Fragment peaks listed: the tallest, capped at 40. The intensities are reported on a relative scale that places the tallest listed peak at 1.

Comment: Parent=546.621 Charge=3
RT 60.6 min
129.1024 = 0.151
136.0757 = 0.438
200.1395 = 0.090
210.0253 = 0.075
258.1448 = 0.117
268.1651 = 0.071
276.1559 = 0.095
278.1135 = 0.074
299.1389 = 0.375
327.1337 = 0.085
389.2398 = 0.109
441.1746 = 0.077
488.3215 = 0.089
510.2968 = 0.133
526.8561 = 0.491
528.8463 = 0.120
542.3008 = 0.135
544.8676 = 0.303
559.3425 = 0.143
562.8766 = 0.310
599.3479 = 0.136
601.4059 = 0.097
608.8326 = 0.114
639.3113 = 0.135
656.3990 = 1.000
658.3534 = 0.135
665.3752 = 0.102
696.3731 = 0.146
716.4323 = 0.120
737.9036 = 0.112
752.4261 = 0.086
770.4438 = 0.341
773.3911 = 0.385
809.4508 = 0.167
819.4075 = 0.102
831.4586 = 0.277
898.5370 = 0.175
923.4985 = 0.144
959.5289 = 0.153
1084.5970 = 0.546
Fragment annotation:
y1-H2O 129.1024
imm(Y) 136.0757
y2-H2O 258.1448
internal PGL 268.1651
y2 276.1559
internal YN 278.1135
a2 299.1389
b2 327.1337
y3 389.2398
b3 441.1746
internal PGLIE 510.2968
y5 559.3425
y11++ 599.3479
y6 656.3990
y13++ 737.9036
y7-H2O 752.4261
y7 770.4438
y8 898.5370
y10 1084.5970
Match: YYNLGEKNPGLIEK (99%)
Elemental formula: C75H116N18O23; Explained intensity: 54%; Bond coverage: 10 of 13; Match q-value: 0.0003; Source protein: Glycerol-3-phosphate acyltransferase (CHLRE_06g273250v5, H9CTH0); Species: Chlamydomonas reinhardtii; Neutral mass: 1636.841 Da; Residues the ladder does not order: G5-E6, G10-L11, E13-K14
Likely interfering peptide: LKLSSM[Oxidation]KDDLTVLR/3 at m/z 545.64, with y4 488.3215, y5 601.4059, y6 716.4323, y7 831.4586

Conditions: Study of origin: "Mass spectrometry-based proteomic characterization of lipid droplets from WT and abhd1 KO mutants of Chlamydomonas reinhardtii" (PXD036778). Species of origin: Chlamydomonas reinhardtii. Experimental condition: material: isolated lipid droplets; treatment: nitrogen starvation; genotype: abhd1-1 knockout. Proteins were subjected to digestion with trypsin. Spectrometer: Q Exactive HF.